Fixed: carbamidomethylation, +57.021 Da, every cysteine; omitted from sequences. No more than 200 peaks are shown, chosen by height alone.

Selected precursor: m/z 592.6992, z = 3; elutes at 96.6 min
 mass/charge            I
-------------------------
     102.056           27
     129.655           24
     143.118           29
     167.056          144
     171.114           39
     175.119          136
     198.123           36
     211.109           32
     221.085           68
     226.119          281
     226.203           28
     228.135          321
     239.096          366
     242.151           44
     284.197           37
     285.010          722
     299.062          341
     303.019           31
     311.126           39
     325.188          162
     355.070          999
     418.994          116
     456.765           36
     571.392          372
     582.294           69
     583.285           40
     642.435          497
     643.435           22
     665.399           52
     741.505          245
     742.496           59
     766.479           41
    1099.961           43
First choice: INIPQVAGEIVAGLLLR (fairly confident)
Formula: C81H142N22O22 | Theoretical neutral mass: 1775.0669 Da | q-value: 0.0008 | Observed mass: 1775.076 Da
What each peak is:
y1: 175.12
y5: 571.39
y6: 642.44
y7: 741.51
b2: 228.14
b6: 665.40
y15-NH3^2+: 766.48
b2-NH3: 211.11
internal AGL: 242.15
internal IVA: 284.20
internal NIP: 325.19
internal PQVAGE: 582.29
immonium E: 102.06
y6 13C: 643.44

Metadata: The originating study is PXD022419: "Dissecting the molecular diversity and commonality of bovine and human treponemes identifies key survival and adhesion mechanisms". Proteins were proteolysed with trypsin. Measured on Q Exactive.